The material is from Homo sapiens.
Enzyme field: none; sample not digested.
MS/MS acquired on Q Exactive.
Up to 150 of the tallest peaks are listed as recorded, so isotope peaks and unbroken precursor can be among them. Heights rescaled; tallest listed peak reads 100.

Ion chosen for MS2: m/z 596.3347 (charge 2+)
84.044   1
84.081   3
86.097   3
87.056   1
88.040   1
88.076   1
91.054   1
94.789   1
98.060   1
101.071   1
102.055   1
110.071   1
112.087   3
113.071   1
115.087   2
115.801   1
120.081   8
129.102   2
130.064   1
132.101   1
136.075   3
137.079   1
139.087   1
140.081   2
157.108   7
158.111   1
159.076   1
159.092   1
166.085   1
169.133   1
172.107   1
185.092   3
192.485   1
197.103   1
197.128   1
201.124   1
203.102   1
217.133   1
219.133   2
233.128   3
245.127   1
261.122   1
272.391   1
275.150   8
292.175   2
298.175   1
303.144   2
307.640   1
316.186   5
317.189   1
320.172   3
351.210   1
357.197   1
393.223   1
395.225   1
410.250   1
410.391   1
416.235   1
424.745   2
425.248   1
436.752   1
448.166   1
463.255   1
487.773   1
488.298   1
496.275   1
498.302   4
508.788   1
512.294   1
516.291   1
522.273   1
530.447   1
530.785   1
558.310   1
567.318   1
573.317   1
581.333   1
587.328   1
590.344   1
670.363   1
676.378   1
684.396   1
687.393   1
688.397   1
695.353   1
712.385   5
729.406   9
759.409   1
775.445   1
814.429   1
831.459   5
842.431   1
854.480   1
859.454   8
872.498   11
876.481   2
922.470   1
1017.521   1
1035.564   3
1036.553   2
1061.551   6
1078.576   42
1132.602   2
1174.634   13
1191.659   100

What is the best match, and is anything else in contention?
RYPVGRFPSL [firm]

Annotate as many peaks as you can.
y1 132.10 | y2 219.13 | y3 316.19 | y4 463.26 | y6 676.38 | y7 775.45 | y8 872.50 | y8++ 436.75 | y9 1035.56 | b2 320.17 | b4 516.29 | b5 573.32 | b6 729.41 | b7 876.48 | b9++ 530.79 | y2-H2O 201.12 | y3-H2O 298.18 | y8-H2O 854.48 | b2-NH3 303.14 | b6-NH3 712.39 | b7-NH3 859.45 | b9-NH3++ 522.27 | a2 292.18 | a4 488.30 | parent-H2O++ 587.33 | parent 1191.66 | int(PVGR) 410.25 | L/I immonium 86.10 | R-NH3 immonium 112.09 | F immonium 120.08 | Y immonium 136.08 | Y immonium M+1 137.08 | y3 M+1 317.19

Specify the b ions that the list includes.
b2, b4, b5, b6, b7 and b9.

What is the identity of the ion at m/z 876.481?
The peak at m/z 876.481 comes from b7, that is, the first 7 residues (RYPVGRF), charge 1+.

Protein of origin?
Protein fem-1 homolog A (FEM1A, Q9BSK4), residues 552 to 561.